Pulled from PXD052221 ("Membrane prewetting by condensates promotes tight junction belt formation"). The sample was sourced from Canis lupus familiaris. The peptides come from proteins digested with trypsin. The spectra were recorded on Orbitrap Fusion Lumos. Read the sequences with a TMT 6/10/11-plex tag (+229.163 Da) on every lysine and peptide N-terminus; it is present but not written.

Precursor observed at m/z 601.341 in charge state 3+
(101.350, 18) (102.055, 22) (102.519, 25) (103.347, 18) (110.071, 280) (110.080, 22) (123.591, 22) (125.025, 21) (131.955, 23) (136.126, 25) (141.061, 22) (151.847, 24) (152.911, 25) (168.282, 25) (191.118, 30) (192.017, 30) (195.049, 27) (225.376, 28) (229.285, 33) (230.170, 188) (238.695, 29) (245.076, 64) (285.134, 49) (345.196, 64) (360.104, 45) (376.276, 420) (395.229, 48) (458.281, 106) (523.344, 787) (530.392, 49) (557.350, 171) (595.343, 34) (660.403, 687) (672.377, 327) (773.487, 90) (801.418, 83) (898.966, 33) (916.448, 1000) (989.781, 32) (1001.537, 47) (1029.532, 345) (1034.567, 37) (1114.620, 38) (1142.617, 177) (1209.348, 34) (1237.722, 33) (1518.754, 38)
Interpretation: DLVDEDLLHFK, confident
Mods: only the fixed ones
Elemental formula: C77[13C]8H134N16[15N]2O24
Monoisotopic mass: 1801.0027 Da
Intensity explained: 87%
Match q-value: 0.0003
Measured neutral mass: 1801.001 Da
Stretches of unproven order: none
Fragment matches:
- E immonium, 102.055
- H immonium, 110.071
- whole tag, 230.170
- internal DE, 245.076
- internal HF, 285.134
- b1, 345.196
- internal DED, 360.104
- y1, 376.276
- b2, 458.281
- y2, 523.344
- b3, 557.350
- precursor-H2O^3, 595.343
- y3, 660.403
- b4, 672.377
- y4, 773.487
- b5, 801.418
- b6, 916.448
- a7, 1001.537
- b7, 1029.532
- a8, 1114.620
- b8, 1142.617